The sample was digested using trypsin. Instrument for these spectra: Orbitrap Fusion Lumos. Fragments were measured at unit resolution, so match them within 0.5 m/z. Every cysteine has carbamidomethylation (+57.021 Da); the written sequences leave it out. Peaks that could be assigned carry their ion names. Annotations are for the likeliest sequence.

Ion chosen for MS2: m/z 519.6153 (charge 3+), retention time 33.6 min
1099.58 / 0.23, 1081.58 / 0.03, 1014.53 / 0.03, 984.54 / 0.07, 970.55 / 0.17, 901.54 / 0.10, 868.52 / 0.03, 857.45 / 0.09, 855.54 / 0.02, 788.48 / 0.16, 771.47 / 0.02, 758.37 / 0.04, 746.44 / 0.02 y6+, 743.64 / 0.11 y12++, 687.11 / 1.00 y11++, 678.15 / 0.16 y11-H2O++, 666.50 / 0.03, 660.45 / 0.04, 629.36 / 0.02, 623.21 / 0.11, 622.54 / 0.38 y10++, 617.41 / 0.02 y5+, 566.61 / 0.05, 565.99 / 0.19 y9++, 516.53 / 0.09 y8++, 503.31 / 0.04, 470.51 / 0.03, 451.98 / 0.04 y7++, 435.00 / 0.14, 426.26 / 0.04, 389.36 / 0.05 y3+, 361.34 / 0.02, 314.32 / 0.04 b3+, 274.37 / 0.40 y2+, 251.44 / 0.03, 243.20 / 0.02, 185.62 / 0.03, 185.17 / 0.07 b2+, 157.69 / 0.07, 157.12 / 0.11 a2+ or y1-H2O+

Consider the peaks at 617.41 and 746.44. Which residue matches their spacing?
A difference of 129.03 is observed; it matches glutamate (E), residue mass 129.04.

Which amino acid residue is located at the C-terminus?
R, that is, arginine.

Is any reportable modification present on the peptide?
No modifications to list.

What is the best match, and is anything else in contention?
ALELVERELDDVR
Estimated probability: 99%

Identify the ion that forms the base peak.
For m/z 687.11, the assignment is y11++: the last 11 residues (ELVERELDDVR), charge 2+.

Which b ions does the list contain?
b2 and b3.